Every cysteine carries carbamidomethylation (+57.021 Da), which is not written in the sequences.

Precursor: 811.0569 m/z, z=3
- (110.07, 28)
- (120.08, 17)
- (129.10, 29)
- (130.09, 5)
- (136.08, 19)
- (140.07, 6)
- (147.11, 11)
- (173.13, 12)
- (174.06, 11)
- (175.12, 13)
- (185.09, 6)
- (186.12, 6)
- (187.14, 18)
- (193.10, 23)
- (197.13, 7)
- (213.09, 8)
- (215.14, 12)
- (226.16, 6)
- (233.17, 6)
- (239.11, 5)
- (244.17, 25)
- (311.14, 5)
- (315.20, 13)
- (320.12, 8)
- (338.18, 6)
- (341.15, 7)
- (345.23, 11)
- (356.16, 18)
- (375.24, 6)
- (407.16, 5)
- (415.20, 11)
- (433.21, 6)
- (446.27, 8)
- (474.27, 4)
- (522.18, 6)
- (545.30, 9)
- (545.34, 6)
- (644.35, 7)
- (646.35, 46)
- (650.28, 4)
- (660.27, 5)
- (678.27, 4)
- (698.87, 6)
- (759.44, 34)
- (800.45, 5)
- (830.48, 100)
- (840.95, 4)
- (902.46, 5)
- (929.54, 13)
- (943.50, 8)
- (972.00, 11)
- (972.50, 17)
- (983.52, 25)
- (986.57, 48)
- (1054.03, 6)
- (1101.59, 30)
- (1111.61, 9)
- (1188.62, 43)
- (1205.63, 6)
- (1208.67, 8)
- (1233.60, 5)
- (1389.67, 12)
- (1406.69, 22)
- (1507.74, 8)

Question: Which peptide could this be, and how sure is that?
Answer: (ac)-NLREKIT(ph)WS(ph)DGVAITAEGIR
How sure: near certain, 99%
Competing matches: none

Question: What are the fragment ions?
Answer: 830.48: y8; 986.57: y10; 646.35: y6; 759.44: y7; 1101.59: y11; 175.12: y1; 929.54: y9; 345.23: y3; 545.30: y5; 474.27: y4

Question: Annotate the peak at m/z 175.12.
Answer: The signal at m/z 175.12 corresponds to y1, namely the last residue (R), charge 1+.

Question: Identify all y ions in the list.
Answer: y1, y3, y4, y5, y6, y7, y8, y9, y10 and y11.

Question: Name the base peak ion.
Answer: At m/z 830.48 the ion is y8, which denotes the last 8 residues (AITAEGIR), charge 1+.